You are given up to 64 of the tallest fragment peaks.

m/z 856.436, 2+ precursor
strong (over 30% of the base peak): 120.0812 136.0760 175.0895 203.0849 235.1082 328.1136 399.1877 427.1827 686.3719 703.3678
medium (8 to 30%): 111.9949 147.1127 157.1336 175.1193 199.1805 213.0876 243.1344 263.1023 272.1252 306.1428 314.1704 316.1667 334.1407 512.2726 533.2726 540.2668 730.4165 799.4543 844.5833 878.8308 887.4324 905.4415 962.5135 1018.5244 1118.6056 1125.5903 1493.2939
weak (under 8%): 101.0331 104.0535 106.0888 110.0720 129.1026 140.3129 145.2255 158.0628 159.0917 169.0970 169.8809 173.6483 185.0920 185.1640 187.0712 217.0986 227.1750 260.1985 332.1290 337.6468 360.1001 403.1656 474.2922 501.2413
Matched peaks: y1 +K (147.1127), y2 +L (260.1985), y4 +DV (474.2922), y6 +PD (686.3719), y7 +L (799.4543), y8 +Y (962.5135), y9 +Y (1125.5903), b2 +MA (203.0849), b3 +I (316.1667), y1-H2O (129.1026), a2 (175.0895), internal EAA (272.1252), internal AAY (306.1428), internal AIE (314.1704), internal PDD (328.1136), internal PDDV (427.1827), internal PDDVL (540.2668), Imm-M (104.0535), Imm-Y (136.0760)
Possible identities:
#1 MAIEAAYYLPDDVLK	0.99
PTMs: none | Molecular formula: C79H122N16O24S | Share of listed intensity explained: 49% | Bonds covered: 9 of 14 | Protein match: Fumarate hydratase (TPE_2044, S6A161) | Protein positions: 16-30

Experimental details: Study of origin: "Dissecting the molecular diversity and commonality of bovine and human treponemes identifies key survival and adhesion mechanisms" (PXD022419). Sample conditions: organism: Treponema pedis; material: cell pellet. Protein cleavage by trypsin. Instrument for these spectra: Q Exactive.